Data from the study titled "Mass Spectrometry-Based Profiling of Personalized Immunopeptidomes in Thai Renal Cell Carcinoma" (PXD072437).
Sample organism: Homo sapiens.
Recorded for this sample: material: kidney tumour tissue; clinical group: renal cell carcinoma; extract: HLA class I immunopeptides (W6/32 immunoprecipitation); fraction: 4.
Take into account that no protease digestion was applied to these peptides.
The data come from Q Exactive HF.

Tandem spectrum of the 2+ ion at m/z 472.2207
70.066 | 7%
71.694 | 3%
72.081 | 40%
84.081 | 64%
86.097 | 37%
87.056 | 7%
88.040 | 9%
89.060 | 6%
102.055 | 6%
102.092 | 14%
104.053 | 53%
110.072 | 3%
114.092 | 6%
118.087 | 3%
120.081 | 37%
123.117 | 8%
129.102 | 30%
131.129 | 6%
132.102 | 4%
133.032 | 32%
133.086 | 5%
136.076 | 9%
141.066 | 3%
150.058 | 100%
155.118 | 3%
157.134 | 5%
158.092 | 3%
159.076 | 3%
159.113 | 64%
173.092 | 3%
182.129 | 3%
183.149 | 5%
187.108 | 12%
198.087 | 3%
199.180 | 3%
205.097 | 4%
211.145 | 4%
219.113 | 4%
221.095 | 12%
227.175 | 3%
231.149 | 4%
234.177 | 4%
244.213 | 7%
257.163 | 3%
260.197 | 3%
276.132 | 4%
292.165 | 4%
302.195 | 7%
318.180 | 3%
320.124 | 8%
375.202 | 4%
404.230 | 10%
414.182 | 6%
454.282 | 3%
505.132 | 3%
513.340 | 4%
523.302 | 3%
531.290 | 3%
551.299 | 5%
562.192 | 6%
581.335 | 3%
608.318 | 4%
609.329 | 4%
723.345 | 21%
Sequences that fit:
* KAGFFGDAM - 99%
Mods: none | Molecular formula: C43H62N10O12S | Monoisotopic mass: 942.4269 Da | Precursor error: -0.1 ppm | Intensity explained: 45% | Backbone bonds with an ion: 6 of 8 | Protein: Basement membrane-specific heparan sulfate proteoglycan core protein (HSPG2, P98160) | Precursor neutral mass: 942.427 Da
Fragment assignments:
mz,ion
84.08,imm. K-NH3
88.04,imm. D
104.05,imm. M
120.08,imm. F
150.06,y1
182.13,b2-H2O
221.10,y2
257.16,b3
276.13,int(AGF)
320.12,int(FGD)
404.23,b4
523.30,a5
551.30,b5
608.32,b6
723.35,b7